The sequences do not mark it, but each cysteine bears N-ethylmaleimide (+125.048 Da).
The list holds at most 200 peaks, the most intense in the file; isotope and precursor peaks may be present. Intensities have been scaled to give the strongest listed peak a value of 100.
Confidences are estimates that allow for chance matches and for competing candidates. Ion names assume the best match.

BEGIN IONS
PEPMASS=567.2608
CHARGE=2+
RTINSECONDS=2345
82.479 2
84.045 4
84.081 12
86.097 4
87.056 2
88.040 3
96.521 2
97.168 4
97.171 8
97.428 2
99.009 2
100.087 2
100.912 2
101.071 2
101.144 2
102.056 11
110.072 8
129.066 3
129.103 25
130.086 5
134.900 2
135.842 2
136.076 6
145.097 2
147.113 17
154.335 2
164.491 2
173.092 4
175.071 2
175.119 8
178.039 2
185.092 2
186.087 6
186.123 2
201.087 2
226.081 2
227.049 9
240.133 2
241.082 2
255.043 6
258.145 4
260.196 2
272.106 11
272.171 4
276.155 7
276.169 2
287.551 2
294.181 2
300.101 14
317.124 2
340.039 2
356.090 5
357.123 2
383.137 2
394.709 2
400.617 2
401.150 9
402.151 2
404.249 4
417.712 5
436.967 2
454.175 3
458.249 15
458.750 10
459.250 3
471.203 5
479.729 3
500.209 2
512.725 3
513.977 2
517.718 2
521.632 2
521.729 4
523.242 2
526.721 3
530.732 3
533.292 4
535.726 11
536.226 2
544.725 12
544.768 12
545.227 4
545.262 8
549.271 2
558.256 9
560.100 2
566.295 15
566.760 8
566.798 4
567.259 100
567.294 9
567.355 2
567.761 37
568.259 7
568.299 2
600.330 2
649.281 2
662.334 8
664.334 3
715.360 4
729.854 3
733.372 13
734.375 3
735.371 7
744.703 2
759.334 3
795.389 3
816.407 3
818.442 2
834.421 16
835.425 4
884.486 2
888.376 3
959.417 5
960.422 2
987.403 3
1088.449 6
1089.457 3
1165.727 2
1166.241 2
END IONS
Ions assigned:
84.045 → imm E-H2O
84.081 → imm K-NH3
102.056 → imm E
129.103 → y1-H2O+
130.086 → y1-NH3+
147.113 → y1+
258.145 → y2-H2O+
272.106 → a2+
276.155 → y2+
300.101 → b2+
383.137 → b3-H2O+
401.150 → b3+
402.151 → b3+ isotope
404.249 → y3+
417.712 → y7++
454.175 → b4-H2O+
533.292 → y4+
558.256 → parent-H2O++
567.259 → parent++
567.761 → parent++ isotope
568.259 → parent++ 2nd isotope
662.334 → y5+
715.360 → y6-H2O+
733.372 → y6+
734.375 → y6+ isotope
816.407 → y7-H2O+
834.421 → y7+
835.425 → y7+ isotope
959.417 → a8+
960.422 → a8+ isotope
987.403 → b8+
Candidates: {"CATAEEKEK": "high, 99%"}
Monoisotopic mass: 1132.5070 Da
Precursor error: +0.0 ppm
Matched intensity: 51%
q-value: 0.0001
From protein: Hypoxia up-regulated protein 1 (Grp170, O46067)
Location: 700-708
Protein's organism: Drosophila melanogaster
Measured neutral mass: 1132.507 Da
Residues the ladder does not order: C1-A2

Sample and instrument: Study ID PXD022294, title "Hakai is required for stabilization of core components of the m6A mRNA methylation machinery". Sample species: Drosophila melanogaster. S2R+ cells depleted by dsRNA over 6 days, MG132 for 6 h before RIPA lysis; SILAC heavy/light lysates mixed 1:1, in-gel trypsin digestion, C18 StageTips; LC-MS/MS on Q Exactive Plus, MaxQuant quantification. Sample details: strain: S2R+; material: cells; genotype: control knockdown (lacZ dsRNA). The protease here was trypsin. The peptide ions were fragmented by HCD; the mass spectrometer was Q Exactive Plus.